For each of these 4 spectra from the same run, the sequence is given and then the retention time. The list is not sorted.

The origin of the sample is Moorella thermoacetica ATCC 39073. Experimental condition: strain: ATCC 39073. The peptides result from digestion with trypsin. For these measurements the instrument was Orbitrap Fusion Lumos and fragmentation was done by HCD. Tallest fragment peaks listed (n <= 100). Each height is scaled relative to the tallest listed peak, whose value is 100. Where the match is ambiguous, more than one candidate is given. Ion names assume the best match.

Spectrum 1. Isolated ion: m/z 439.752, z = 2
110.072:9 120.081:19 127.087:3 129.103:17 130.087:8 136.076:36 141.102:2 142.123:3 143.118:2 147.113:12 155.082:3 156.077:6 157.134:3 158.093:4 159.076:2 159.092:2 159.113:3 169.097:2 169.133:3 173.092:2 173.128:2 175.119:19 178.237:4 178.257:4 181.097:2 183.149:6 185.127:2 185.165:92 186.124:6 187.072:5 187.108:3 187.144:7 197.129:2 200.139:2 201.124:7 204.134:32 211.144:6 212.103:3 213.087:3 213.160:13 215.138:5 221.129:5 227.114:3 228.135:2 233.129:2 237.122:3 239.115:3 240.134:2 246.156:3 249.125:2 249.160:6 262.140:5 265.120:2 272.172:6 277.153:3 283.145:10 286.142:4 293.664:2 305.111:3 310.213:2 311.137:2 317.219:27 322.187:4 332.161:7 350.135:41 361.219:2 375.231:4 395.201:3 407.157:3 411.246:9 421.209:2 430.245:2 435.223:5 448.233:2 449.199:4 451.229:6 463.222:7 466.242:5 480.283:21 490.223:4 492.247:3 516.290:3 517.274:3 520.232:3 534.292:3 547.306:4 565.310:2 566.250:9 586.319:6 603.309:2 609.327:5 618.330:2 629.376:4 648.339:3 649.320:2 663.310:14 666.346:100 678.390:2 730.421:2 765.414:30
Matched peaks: 147.113 = y1 +K, 204.134 = y2 +G, 317.219 = y3 +L, 480.283 = y4 +Y, 609.327 = y5 +E, 666.346 = y6 +G, 765.414 = y7 +V, 213.160 = b2 +LV, 129.103 = y1-H2O, 130.087 = y1-NH3, 186.124 = y2-H2O, 187.108 = y2-NH3, 648.339 = y6-H2O, 649.320 = y6-NH3, 185.165 = a2, 159.076 = GE-CO internal, 187.072 = GE internal, 249.160 = YL-CO internal, 277.153 = YL internal, 286.142 = VGE internal, 350.135 = GEY internal, 463.222 = GEYL internal, 136.076 = Y immonium
Shortlist:
1. LVGEYLGK, 99%
Retention time: 35.1 min

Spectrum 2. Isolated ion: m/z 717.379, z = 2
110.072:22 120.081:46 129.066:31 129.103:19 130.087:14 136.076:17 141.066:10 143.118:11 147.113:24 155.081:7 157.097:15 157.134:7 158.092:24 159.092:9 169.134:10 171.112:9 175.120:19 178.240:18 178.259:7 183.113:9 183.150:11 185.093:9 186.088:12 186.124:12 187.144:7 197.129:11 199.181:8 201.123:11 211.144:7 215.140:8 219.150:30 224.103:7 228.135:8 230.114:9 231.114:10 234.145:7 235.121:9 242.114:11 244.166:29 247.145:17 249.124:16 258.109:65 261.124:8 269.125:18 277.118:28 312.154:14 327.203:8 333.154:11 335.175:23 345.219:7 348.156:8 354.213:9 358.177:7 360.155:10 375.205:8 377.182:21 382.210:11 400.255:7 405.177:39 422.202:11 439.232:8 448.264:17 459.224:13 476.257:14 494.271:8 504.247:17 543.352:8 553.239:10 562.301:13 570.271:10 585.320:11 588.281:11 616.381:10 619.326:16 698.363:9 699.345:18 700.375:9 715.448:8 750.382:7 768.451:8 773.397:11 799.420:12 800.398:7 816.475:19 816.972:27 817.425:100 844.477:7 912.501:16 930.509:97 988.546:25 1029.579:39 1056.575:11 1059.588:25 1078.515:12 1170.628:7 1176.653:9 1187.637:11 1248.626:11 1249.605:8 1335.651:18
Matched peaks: 147.113 = y1 +K, 335.175 = y3 +GM, 448.264 = y4 +L, 562.301 = y5 +N, 619.326 = y6 +G, 817.425 = y8 +TP, 930.509 = y9 +L, 1029.579 = y10 +V, 1176.653 = y11 +F, 129.066 = b2 +GA, 258.109 = b3 +E, 405.177 = b4 +F, 504.247 = b5 +V, 129.103 = y1-H2O, 130.087 = y1-NH3, 699.345 = y7-NH3, 799.420 = y8-H2O, 800.398 = y8-NH3, 912.501 = y9-H2O, 700.375 = b7-H2O, 230.114 = a3, 377.182 = a4, 269.125 = PGN internal, 348.156 = AEF internal, 382.210 = PGNL internal, 439.232 = PGNLG internal, 570.271 = PGNLGM internal, 120.081 = F immonium
Shortlist:
1. GAEFVLTPGNLGMK, 99%
Retention time: 82.1 min

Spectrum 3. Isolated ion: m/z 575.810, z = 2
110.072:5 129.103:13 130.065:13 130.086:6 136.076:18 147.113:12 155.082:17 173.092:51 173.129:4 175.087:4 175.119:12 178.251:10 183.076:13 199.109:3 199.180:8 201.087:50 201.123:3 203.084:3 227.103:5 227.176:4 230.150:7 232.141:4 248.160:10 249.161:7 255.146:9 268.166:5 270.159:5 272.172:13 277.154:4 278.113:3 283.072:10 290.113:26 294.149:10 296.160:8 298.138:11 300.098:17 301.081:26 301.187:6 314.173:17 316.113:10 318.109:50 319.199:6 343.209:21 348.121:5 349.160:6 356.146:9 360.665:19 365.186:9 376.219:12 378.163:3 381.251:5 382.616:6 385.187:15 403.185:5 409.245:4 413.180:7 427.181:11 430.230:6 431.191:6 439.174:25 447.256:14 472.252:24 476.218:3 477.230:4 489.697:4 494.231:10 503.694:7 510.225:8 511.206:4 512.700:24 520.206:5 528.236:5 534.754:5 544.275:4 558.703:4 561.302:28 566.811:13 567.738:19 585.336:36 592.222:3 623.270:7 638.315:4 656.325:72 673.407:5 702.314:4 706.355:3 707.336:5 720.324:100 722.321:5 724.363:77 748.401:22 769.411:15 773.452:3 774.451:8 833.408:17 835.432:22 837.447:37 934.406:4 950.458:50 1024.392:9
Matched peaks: 147.113 = y1 +K, 248.160 = y2 +T, 319.199 = y3 +A, 376.219 = y4 +G, 447.256 = y5 +A, 561.302 = y6 +N, 724.363 = y7 +Y, 837.447 = y8 +L, 201.087 = b2 +EA, 314.173 = b3 +L, 129.103 = y1-H2O, 130.086 = y1-NH3, 230.150 = y2-H2O, 301.187 = y3-H2O, 430.230 = y5-NH3, 544.275 = y6-NH3, 706.355 = y7-H2O, 707.336 = y7-NH3, 183.076 = b2-H2O, 296.160 = b3-H2O, 409.245 = b4-H2O, 173.092 = a2, 136.076 = Y immonium
Shortlist:
1. EALLYNAGATK, 99%
Retention time: 36.3 min

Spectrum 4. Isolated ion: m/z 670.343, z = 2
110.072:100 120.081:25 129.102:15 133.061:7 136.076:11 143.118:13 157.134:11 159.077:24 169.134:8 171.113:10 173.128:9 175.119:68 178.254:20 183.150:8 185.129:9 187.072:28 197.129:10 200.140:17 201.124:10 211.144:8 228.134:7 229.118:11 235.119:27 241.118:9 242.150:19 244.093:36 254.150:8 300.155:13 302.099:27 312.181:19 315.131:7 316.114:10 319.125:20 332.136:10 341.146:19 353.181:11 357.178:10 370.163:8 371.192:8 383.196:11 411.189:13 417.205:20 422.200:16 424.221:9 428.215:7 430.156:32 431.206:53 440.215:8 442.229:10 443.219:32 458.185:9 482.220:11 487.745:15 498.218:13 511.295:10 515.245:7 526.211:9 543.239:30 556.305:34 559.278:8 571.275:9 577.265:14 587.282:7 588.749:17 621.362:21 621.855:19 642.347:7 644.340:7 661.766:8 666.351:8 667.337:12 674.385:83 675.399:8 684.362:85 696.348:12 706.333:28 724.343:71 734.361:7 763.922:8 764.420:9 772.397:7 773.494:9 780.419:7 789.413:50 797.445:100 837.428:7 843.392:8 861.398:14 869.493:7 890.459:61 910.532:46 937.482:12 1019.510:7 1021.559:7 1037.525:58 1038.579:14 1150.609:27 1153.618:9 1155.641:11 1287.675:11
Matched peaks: 175.119 = y1 +R, 312.181 = y2 +H, 443.219 = y3 +M, 556.305 = y4 +L, 684.362 = y5 +Q, 797.445 = y6 +I, 910.532 = y7 +L, 1038.579 = y8 +Q, 1153.618 = y9 +D, 187.072 = b2 +DA, 302.099 = b3 +D, 430.156 = b4 +Q, 543.239 = b5 +L, 667.337 = y5-NH3, 780.419 = y6-NH3, 1021.559 = y8-NH3, 526.211 = b5-NH3, 159.077 = a2, 515.245 = a5, 315.131 = ADQ internal, 357.178 = DQL internal, 428.215 = ADQL internal, 110.072 = H immonium
Shortlist:
1. DADQLIQLMHR, 99%
Retention time: 82.8 min